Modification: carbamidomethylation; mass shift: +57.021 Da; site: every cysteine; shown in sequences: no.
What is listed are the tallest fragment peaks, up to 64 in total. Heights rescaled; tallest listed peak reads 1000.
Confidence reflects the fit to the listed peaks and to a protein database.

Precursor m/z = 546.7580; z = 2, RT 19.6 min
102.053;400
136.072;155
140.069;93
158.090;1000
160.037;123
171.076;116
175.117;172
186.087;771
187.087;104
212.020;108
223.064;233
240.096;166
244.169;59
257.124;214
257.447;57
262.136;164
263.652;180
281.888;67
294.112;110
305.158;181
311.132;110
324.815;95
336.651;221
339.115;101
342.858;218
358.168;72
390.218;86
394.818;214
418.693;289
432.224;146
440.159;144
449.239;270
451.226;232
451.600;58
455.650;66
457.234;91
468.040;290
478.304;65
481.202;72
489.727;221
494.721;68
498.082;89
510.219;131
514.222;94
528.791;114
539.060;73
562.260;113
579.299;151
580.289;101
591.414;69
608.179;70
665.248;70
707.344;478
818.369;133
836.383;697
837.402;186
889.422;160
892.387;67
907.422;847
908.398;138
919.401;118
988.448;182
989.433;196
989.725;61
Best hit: NAAEQQFER
ID confidence: secure
Formula: C45H69N15O17 | Calculated monoisotopic mass: 1091.4996 Da | Mass error: +1.7 ppm | Share of listed intensity explained: 50% | Backbone bonds with an ion: 7 of 8 | From protein: Poly(3-hydroxyalkanoate) polymerase subunit PhaE (phaE, I3R9Z3) | Protein positions: 69-77 | Observed mass: 1091.501 Da | Cleavage: one end was not made by the enzyme
Ion assignments:
a2	158.090
y7	907.422
b2	186.087
y6	836.383
y5	707.344
imm. E	102.053
y6++	418.693
y3	451.226
y8++	489.727
b3	257.124
y1	175.117
b3-NH3	240.096
y7-H2O	889.422
y6-H2O	818.369
y4-NH3	562.260
b5	514.222

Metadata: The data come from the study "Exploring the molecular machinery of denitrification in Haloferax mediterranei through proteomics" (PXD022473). Sampled organism(s): Haloferax mediterranei ATCC 33500. Conditions of this sample: strain: R-4 (ATCC 33500); material: membrane fraction (detergent micelles); genotype: wild type; treatment: anaerobic with 50 mM nitrate (denitrifying); time: 6 days anaerobic incubation; medium: 20% salt water with 0.5% yeast extract; extract: Triton X-100 solubilised membrane proteins; method: reversed-phase peptide LC, positive ESI QTOF, Auto MS/MS. Protease: trypsin. MS/MS fragmentation: CID.